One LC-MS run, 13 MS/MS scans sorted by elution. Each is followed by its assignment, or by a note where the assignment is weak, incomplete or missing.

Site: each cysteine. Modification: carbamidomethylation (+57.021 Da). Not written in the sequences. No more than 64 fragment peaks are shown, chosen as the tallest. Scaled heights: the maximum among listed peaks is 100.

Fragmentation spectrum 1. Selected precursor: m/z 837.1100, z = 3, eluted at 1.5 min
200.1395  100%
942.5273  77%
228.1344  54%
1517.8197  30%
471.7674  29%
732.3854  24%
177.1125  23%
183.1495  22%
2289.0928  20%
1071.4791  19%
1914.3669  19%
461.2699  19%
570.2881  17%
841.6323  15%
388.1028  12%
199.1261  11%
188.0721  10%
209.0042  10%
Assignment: NIIDFFNKPMLAYPIEAALNSK
P(correct): 60%
Lower-ranked matches: anything else, 40%
Identified fragments:
200.1395 → a2
228.1344 → b2
461.2699 → y4
471.7674 → y9^2+
732.3854 → y7
942.5273 → y9
1517.8197 → y14

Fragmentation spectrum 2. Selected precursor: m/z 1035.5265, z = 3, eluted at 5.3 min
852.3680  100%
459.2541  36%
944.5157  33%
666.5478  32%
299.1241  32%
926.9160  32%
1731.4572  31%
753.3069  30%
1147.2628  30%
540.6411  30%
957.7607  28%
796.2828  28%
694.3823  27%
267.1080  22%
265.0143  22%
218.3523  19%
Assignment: EHDELEVIDTPLEVDLEIAHLAYIEAK
P(correct): 60%
Lower-ranked matches: anything else, 40%
Identified fragments:
267.1080 → b2
694.3823 → y6
753.3069 → b6
852.3680 → b7
944.5157 → y8

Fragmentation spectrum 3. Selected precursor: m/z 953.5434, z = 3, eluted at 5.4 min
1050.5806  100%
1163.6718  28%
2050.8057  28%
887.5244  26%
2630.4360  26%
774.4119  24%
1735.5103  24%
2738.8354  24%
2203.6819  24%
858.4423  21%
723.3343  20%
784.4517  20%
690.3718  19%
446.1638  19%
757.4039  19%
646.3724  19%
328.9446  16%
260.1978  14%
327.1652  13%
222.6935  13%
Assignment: MAFNLIVKPLIEPSAAIYLQGLTDLK
P(correct): 60%
Lower-ranked matches: anything else, 40%
Identified fragments:
260.1978 → y2
327.1652 → int PSAA
646.3724 → y6
690.3718 → b6
757.4039 → y7-NH3
887.5244 → y8
1050.5806 → y9
1163.6718 → y10

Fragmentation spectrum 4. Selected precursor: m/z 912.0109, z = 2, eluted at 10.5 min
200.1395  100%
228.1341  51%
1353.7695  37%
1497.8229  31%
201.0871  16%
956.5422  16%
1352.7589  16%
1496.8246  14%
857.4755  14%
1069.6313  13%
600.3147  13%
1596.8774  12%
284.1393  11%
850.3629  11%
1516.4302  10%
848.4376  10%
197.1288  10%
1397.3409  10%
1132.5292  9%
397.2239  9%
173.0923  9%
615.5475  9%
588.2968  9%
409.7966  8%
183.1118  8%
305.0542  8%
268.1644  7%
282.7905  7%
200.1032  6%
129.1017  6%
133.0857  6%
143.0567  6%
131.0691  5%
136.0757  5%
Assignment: NIVGSPWIVYFSLSLK
P(correct): 90%
Lower-ranked matches: nothing close
Modified residues: none; Chemical formula: C89H135N19O22; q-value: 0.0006; Taxon: Helicobacter pylori
Identified fragments:
129.1017 → y1-H2O
136.0757 → imm(Y)
200.1395 → a2
228.1341 → b2
284.1393 → int PW
397.2239 → int PWI
857.4755 → y7
956.5422 → y8
1069.6313 → y9
1352.7589 → y11
1496.8246 → y13

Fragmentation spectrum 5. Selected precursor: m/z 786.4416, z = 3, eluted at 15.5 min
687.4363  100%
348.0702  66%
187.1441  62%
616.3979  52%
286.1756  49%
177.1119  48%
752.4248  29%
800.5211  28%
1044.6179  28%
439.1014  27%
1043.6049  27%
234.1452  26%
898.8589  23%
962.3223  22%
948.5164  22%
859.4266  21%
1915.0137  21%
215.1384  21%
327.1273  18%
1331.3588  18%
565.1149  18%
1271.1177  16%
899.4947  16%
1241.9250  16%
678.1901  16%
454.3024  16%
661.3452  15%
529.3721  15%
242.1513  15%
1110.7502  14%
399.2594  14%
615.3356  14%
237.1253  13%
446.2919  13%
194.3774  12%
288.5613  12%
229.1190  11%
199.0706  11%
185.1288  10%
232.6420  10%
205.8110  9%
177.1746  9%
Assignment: KIAPNDLFSQSIDQIAGLLVSK
P(correct): 90%
Lower-ranked matches: nothing close
Modified residues: none; Chemical formula: C106H177N27O33; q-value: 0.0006; Taxon: Helicobacter pylori
Identified fragments:
215.1384 → y4-NH3^2+
234.1452 → y2
327.1273 → int PND
446.2919 → y4
616.3979 → y6
687.4363 → y7
752.4248 → b7
800.5211 → y8
899.4947 → b8
1043.6049 → y10

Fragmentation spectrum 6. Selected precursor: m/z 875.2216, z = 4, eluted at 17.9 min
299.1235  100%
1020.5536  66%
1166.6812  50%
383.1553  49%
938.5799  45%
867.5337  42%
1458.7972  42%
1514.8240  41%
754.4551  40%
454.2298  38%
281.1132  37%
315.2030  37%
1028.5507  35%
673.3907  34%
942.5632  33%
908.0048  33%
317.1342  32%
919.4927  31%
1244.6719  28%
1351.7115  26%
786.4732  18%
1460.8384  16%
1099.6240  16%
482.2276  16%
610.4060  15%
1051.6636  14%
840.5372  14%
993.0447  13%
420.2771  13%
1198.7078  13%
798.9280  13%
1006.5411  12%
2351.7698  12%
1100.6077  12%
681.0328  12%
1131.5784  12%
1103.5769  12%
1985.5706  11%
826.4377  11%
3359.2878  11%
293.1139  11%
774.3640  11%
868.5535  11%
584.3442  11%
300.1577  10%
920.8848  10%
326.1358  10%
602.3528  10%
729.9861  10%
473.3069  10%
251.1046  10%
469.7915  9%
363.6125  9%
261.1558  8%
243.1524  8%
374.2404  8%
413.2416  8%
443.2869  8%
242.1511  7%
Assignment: LRQIVSGIALDYEPESLVGQMVCVVANLKPAK
P(correct): 90%
Lower-ranked matches: nothing close
Modified residues: only the fixed ones; Chemical formula: C155H261N41O46S2; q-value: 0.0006; Taxon: Helicobacter pylori
Identified fragments:
242.1511 → int GIA
300.1577 → int ALD
315.2030 → y3
413.2416 → int IALD
469.7915 → b9^2+
610.4060 → b5
754.4551 → b7
798.9280 → y15-NH3^2+
840.5372 → y8
867.5337 → b8
938.5799 → b9
1020.5536 → y19^2+
1051.6636 → b10
1099.6240 → y10
1166.6812 → b11
1198.7078 → y11
1458.7972 → b13
1514.8240 → y14

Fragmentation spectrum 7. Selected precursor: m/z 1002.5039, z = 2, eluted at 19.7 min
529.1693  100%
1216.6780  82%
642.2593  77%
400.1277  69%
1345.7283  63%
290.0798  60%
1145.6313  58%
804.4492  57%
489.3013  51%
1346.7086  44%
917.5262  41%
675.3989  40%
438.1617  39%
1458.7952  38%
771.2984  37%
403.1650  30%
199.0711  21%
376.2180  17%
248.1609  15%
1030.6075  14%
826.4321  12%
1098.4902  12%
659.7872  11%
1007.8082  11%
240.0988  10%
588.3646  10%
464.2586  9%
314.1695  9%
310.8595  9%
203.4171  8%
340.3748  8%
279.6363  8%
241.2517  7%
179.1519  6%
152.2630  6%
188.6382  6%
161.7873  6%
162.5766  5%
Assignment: QQCELEADLIESVLQTK
P(correct): 99%
Lower-ranked matches: nothing close
Modified residues: only the fixed ones; Chemical formula: C84H142N22O32S; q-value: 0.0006
Identified fragments:
240.0988 → b2-NH3
248.1609 → y2
290.0798 → int CE
314.1695 → int LEA
376.2180 → y3
400.1277 → b3-NH3
403.1650 → int CEL
489.3013 → y4
529.1693 → b4-NH3
588.3646 → y5
642.2593 → b5-NH3
675.3989 → y6
771.2984 → b6-NH3
804.4492 → y7
917.5262 → y8
1030.6075 → y9
1145.6313 → y10
1216.6780 → y11
1345.7283 → y12
1458.7952 → y13

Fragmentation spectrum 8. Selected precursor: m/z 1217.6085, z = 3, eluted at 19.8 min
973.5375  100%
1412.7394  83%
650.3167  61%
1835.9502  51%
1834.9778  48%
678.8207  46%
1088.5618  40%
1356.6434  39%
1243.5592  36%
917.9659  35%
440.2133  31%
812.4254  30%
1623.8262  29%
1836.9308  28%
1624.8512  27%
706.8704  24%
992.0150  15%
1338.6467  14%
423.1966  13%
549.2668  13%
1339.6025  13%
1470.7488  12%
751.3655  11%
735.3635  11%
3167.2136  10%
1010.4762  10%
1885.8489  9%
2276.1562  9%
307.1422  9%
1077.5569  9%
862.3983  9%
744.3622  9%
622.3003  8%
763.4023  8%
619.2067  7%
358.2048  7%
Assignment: TPYIFEYNSQLLEAFPNPNPNLDPLITLECK
P(correct): 90%
Lower-ranked matches: nothing close
Modified residues: only the fixed ones; Chemical formula: C168H252N38O51S; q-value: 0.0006; Taxon: Helicobacter pylori
Identified fragments:
307.1422 → y2
423.1966 → int PNPN
440.2133 → int PNLD
549.2668 → y4
650.3167 → y5
706.8704 → y12^2+
751.3655 → b6
763.4023 → y6
812.4254 → y14^2+
917.9659 → y16^2+
973.5375 → y8
1088.5618 → y9
1243.5592 → b10
1338.6467 → b11-H2O
1339.6025 → b11-NH3
1356.6434 → b11
1412.7394 → y12
1623.8262 → y14

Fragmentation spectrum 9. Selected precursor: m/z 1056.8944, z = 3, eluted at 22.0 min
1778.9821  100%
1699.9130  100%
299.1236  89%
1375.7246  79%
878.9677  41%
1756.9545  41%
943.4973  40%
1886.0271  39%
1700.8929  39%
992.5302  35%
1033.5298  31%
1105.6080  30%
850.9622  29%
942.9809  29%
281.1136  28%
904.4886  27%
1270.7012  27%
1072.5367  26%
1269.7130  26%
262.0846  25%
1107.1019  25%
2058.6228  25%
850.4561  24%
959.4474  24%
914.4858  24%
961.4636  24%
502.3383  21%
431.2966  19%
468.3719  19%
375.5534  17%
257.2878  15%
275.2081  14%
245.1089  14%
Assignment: M[Oxidation]NQEILDVLIVGAGPGGIATAVECEIAGVKK
P(correct): 90%
Lower-ranked matches: nothing close
Modified residues: oxidation on M1; Chemical formula: C137H234N36O45S2; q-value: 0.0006
Identified fragments:
262.0846 → b2
275.2081 → y2
431.2966 → y4
502.3383 → y5
850.4561 → y17^2+
850.9622 → y17^2+ M+1
878.9677 → y18^2+
904.4886 → y8
914.4858 → y19^2+
942.9809 → y20^2+
959.4474 → b8
992.5302 → y21^2+
1033.5298 → y9
1072.5367 → b9
1105.6080 → y23^2+
1375.7246 → y13
1699.9130 → y17
1756.9545 → y18

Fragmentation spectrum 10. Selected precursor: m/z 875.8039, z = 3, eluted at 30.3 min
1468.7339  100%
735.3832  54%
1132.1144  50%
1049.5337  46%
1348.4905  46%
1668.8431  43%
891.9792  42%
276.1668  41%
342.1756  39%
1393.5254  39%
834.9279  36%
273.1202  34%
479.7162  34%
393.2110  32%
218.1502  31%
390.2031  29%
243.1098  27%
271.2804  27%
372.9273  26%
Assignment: VNQLFEIISLPSVHQMISEIEAK
P(correct): 60%
Lower-ranked matches: anything else, 40%
Identified fragments:
218.1502 → y2
342.1756 → b3
834.9279 → y15^2+
1468.7339 → y13
1668.8431 → y15

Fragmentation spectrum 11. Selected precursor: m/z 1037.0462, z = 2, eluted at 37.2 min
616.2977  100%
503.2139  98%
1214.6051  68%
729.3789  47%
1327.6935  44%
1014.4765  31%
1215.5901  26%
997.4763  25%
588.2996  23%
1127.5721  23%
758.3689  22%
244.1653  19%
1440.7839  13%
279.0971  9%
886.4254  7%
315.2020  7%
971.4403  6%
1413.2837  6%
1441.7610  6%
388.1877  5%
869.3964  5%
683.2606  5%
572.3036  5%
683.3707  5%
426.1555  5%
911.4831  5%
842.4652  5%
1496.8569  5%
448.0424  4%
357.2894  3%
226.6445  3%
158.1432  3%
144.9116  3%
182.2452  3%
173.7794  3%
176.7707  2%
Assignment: QLYDLLLSIQQGEQEAPK
P(correct): 99%
Lower-ranked matches: nothing close
Modified residues: none; Chemical formula: C92H149N23O31; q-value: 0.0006; Taxon: Helicobacter pylori
Identified fragments:
244.1653 → y2
279.0971 → int YD
315.2020 → y3
388.1877 → b3-NH3
503.2139 → b4-NH3
572.3036 → y5
616.2977 → b5-NH3
729.3789 → b6-NH3
758.3689 → y7
842.4652 → b7-NH3
869.3964 → y8-NH3
886.4254 → y8
1014.4765 → y9
1127.5721 → y10
1214.6051 → y11
1327.6935 → y12
1440.7839 → y13

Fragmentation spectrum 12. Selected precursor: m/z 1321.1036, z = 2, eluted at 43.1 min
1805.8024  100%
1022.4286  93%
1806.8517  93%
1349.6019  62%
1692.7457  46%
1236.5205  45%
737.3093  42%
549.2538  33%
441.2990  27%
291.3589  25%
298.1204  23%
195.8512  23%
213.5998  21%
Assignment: MGLCFQVLDDIIDVTQDEEESGK
P(correct): 90%
Lower-ranked matches: nothing close
Modified residues: only the fixed ones; Chemical formula: C111H177N27O43S2; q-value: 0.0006
Identified fragments:
549.2538 → y5
737.3093 → b6
1022.4286 → y9
1236.5205 → y11
1349.6019 → y12
1692.7457 → y15
1805.8024 → y16

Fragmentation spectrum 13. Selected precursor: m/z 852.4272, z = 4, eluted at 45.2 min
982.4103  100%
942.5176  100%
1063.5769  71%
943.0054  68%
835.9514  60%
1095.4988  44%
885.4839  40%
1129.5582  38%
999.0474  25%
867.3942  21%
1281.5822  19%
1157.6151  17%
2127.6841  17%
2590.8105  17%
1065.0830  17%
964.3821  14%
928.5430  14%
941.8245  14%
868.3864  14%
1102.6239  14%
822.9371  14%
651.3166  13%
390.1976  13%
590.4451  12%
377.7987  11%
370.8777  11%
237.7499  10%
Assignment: SLIEALIHAGAHLDTQVNIEWLDSENFNEK
P(correct): 90%
Lower-ranked matches: nothing close
Modified residues: none; Chemical formula: C151H232N40O50; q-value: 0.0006; Taxon: Helicobacter pylori
Identified fragments:
390.1976 → y3
651.3166 → y5
835.9514 → b16^2+
867.3942 → y7
885.4839 → b17^2+
942.5176 → b18^2+
964.3821 → y8-H2O
982.4103 → y8
999.0474 → b19^2+
1063.5769 → b20^2+
1095.4988 → y9
1281.5822 → y10

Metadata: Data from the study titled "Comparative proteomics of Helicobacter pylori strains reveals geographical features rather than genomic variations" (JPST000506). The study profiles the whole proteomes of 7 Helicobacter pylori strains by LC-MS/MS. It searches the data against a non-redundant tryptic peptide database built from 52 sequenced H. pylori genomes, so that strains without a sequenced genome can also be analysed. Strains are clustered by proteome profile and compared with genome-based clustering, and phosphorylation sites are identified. The sample: organism: Helicobacter pylori. For digestion, trypsin was used.